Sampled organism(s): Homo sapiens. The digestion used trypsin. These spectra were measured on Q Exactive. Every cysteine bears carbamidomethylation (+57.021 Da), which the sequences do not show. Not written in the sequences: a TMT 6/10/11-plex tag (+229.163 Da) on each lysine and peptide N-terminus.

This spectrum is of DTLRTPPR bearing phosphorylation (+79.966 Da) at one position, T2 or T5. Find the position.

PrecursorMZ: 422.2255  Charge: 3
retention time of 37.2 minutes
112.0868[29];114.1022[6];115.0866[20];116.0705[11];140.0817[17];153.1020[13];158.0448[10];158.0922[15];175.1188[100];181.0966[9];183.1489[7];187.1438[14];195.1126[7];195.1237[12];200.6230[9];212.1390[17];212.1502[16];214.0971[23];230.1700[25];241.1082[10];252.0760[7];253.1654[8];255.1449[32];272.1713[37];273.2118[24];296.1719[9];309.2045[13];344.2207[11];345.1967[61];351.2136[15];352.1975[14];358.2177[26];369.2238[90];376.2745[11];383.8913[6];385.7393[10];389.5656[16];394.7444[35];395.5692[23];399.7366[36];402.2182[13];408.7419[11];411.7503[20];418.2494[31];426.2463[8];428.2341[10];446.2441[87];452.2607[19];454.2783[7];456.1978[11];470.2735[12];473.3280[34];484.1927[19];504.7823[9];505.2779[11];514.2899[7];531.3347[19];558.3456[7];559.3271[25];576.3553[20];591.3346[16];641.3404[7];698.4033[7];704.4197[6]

Putting the modification on T5 matches b4^2+ at 358.2177, b2 at 446.2441 and b3 at 559.3271; putting it on T2 does not. Result: site T5, DTLRT[+79.9663]PPR.

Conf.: 99%
Ions assigned:
| m/z | ion |
|---|---|
| 175.12 | y1 |
| 369.22 | y3 |
| 446.24 | b2 |
| 345.20 | b1 |
| 272.17 | y2 |
| 399.74 | b5-H3PO4^2+ |
| 255.14 | y2-NH3 |
| 418.25 | a2 |
| 112.09 | R-NH3 immonium |
| 358.22 | b4^2+ |
| 230.17 | whole tag |
| 559.33 | b3 |
| 411.75 | y7-H3PO4^2+ |
| 452.26 | y4-H3PO4 |
| 531.33 | a3 |
| 389.57 | parent-H3PO4^3+ |
| 351.21 | y3-H2O |
| 158.09 | y1-NH3 |
| 352.20 | y3-NH3 |
| 428.23 | b2-H2O |
| 195.11 | PP internal |
| 698.40 | b4-NH3 |